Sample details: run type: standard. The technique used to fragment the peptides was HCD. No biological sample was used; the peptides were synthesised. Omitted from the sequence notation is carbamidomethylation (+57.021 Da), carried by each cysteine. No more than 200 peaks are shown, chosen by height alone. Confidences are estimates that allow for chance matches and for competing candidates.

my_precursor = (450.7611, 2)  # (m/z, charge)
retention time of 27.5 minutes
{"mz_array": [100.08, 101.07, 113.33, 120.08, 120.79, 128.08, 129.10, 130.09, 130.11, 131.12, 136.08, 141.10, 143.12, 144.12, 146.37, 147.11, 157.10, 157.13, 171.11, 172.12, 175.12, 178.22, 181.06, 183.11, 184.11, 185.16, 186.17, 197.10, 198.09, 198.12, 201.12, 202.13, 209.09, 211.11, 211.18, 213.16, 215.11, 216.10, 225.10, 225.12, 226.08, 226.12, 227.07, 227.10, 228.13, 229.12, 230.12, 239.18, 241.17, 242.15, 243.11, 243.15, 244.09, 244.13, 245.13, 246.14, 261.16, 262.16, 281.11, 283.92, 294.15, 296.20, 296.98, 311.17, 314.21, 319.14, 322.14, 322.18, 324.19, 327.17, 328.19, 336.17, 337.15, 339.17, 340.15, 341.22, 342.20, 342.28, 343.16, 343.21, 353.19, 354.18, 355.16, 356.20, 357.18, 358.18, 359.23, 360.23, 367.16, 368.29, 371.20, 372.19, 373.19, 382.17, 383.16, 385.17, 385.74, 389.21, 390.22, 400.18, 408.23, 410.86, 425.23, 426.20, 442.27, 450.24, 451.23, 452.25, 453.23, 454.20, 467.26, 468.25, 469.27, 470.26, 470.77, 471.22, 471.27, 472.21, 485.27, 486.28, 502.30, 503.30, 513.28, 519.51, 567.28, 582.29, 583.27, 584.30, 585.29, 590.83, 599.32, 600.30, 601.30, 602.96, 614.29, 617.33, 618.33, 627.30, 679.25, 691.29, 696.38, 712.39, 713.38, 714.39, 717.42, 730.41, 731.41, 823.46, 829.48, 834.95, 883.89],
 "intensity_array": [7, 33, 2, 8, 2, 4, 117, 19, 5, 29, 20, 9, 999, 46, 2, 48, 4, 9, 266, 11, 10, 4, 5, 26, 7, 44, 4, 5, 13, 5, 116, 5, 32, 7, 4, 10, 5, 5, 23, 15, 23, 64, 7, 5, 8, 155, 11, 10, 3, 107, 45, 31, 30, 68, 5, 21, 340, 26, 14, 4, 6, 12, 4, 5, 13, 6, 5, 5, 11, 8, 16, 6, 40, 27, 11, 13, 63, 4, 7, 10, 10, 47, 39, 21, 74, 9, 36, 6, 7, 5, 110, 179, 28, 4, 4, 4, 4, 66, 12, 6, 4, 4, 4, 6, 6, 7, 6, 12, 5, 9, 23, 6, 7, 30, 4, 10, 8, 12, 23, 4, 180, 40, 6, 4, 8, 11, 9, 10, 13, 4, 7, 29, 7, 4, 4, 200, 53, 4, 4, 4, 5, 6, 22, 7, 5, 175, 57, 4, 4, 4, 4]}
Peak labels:
- 147.11: y1 +K
- 261.16: y2 +N
- 389.21: y3 +Q
- 502.30: y4 +L
- 617.33: y5 +D
- 730.41: y6 +L
- 829.48: y7 +V
- 171.11: b2 +AV
- 129.10: y1-18
- 130.09: y1-17
- 243.15: y2-18
- 244.13: y2-17
- 371.20: y3-18
- 372.19: y3-17
- 485.27: y4-17
- 599.32: y5-18
- 600.30: y5-17
- 713.38: y6-17
- 143.12: a2
- 185.16: int. VL-28
- 201.12: int. LD-28
- 213.16: int. VL
- 215.11: int. QN-28
- 229.12: int. LD
- 242.15: int. LQ
- 243.11: int. QN
- 328.19: int. VLD
- 342.20: int. LDL
- 356.20: int. LQN
- 357.18: int. DLQ
- 470.26: int. LDLQ
- 471.22: int. DLQN
- 101.07: imm(Q)
- 130.11: y1-18+i
- 144.12: a2+i
- 172.12: b2+i
- 186.17: int. VL-28+i
- 202.13: int. LD-28+i
- 230.12: int. LD+i
- 245.13: y2-17+i
- 262.16: y2+i
- 343.21: int. LDL+i
- 358.18: int. DLQ+i
- 373.19: y3-17+i
- 390.22: y3+i
- 486.28: y4-17+i
- 503.30: y4+i
- 601.30: y5-17+i
- 618.33: y5+i
- 714.39: y6-17+i
- 731.41: y6+i
Best candidate: AVLDLQNK
How sure: 0.99
Elemental formula: C39H69N11O13; Precursor error: +0.0 ppm; Matched intensity: 79%; Measured neutral mass: 899.508 Da